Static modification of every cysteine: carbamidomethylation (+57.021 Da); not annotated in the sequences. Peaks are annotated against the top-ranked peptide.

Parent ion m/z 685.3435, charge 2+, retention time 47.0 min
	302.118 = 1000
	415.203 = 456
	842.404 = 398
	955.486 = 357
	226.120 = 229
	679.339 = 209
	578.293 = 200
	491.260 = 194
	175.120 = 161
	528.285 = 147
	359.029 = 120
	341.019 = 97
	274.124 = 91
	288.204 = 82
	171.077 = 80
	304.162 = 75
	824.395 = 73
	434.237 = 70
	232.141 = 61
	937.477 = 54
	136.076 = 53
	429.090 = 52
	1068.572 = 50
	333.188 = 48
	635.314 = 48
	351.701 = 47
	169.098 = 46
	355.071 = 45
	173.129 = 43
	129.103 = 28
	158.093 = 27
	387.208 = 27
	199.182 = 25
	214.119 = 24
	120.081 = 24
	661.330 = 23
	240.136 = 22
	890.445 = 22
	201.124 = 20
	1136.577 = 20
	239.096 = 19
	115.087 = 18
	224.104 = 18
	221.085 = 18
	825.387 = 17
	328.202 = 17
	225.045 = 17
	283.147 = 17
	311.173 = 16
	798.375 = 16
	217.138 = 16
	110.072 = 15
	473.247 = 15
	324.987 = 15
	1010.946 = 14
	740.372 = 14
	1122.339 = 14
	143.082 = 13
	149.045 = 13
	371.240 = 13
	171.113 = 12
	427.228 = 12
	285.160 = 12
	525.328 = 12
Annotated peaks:
| m/z | ion |
|---|---|
| 175.12 | y1 |
| 232.14 | y2 |
| 333.19 | y3 |
| 434.24 | y4 |
| 491.26 | y5 |
| 578.29 | y6 |
| 679.34 | y7 |
| 842.40 | y8 |
| 955.49 | y9 |
| 1068.57 | y10 |
| 171.08 | b2 |
| 302.12 | b3 |
| 415.20 | b4 |
| 528.29 | b5 |
| 158.09 | y1-NH3 |
| 473.25 | y5-H2O |
| 661.33 | y7-H2O |
| 824.40 | y8-H2O |
| 937.48 | y9-H2O |
| 143.08 | a2 |
| 274.12 | a3 |
| 387.21 | a4 |
| 136.08 | imm. Y |
Possible sequences:
#1 [Acetyl]-GAMIIYTSGTTGR 0.99
PTMs: acetylation on the N-terminus | Calculated mass: 1368.6708 Da | Precursor error: +1.2 ppm | Share of listed intensity explained: 73% | Cleavages seen: 11 of 12 | Protein match: Malonate--CoA ligase ACSF3, mitochondrial (ACSF3, Q4G176) | Organism: Homo sapiens | Neutral mass: 1368.672 Da | Order taken from the database: G1-A2

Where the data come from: Sampled organism(s): Homo sapiens. The digest was prepared with trypsin. Fragmentation: HCD.